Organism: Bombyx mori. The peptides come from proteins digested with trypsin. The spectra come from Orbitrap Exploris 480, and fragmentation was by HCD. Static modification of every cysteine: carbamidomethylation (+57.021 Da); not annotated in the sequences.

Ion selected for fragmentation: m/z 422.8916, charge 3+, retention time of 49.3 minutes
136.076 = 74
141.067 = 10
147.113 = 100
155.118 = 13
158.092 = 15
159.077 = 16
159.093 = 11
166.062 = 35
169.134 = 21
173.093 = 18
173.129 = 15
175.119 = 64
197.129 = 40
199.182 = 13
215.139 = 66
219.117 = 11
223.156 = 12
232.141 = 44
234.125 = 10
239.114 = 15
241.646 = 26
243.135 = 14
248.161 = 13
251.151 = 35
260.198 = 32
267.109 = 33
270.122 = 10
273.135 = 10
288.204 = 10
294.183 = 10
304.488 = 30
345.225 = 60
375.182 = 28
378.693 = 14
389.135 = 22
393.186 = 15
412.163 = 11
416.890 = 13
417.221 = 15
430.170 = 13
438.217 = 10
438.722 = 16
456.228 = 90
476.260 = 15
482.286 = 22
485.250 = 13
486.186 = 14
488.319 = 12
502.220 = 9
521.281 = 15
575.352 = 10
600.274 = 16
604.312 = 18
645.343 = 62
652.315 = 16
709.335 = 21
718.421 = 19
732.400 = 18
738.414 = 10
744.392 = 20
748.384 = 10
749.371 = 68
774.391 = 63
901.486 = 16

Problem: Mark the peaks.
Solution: {"175.119": "y1+", "232.141": "y2+", "345.225": "y3+", "482.286": "y4+", "241.646": "y4++", "645.343": "y5+", "774.391": "y6+", "456.228": "y7++", "304.488": "y7+++", "243.135": "b2+", "158.092": "y1-NH3+", "378.693": "y6-H2O++", "604.312": "b5-H2O+", "215.139": "a2+", "416.890": "prec-H2O+++", "417.221": "prec-NH3+++", "223.156": "internal IH-CO", "239.114": "internal HE-CO", "251.151": "internal IH", "267.109": "internal HE", "412.163": "internal HEY-H2O", "430.170": "internal HEY", "136.076": "Y immonium"}

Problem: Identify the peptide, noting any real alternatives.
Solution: ELIHEYHLGR
Confidence: confident, 99%